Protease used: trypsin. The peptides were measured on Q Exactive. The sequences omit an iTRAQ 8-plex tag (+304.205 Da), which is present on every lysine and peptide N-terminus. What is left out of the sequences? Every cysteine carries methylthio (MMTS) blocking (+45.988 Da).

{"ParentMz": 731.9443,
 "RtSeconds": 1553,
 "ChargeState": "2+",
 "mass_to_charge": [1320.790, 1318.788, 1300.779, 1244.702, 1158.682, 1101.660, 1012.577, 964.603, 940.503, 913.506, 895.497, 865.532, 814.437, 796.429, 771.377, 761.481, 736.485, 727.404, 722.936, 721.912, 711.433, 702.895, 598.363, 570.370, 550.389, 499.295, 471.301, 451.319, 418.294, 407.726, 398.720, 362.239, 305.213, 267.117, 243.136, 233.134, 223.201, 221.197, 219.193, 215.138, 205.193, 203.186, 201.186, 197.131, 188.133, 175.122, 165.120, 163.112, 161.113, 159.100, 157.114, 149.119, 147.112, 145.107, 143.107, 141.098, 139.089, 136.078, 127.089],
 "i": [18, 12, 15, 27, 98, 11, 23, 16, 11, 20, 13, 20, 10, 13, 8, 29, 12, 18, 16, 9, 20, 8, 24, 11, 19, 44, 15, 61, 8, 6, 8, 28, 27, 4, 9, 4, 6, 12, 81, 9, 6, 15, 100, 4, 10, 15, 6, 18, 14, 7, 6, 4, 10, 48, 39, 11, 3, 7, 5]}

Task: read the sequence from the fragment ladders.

With a charge of 2+, the precursor at m/z 731.9443 amounts to 1461.874 Da as a neutral molecule.

Stepping through the y ions from the C-terminus, beginning from water plus a proton (19.018):
y1 451.319: +432.301 = K(+304.21)
y2 550.389: +99.070 = V
y(n) 736.485: +186.096 = a gap (could be W, or S + V, in either order)
y(n) 865.532: +129.047 = E
y(n) 964.603: +99.071 = V
y(n) 1101.660: +137.057 = H
Interval from the last y ion to the full peptide (MH+): 361.22 = G with the terminal +304.21

b ladder (N-terminus first), start = proton (1.007):
b1 362.239: +361.232 = G with the terminal +304.21
b2 499.295: +137.056 = H
b3 598.363: +99.068 = V
b4 727.404: +129.041 = E
b5 814.437: +87.033 = S
b6 913.506: +99.069 = V
b7 1012.577: +99.071 = V
The gap from the last b ion to the whole peptide (MH+, less water) is 432.29, which corresponds to K(+304.21)

Result: GHVESVVK, 1461.876 Da (calculated).

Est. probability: 0.99
Interpreted peaks: 451.319 is y1, 499.295 is b2, 362.239 is b1, 305.213 is intact tag, 598.363 is b3, 1012.577 is b7, 865.532 is y5, 913.506 is b6, 550.389 is y2, 727.404 is b4, 722.936 is p-H2O^2+, 964.603 is y6, 471.301 is a2, 796.429 is b5-H2O, 895.497 is b6-H2O, 736.485 is y4, 570.370 is a3, 1101.660 is y7, 814.437 is b5, 398.720 is b5-H2O^2+, 407.726 is b5^2+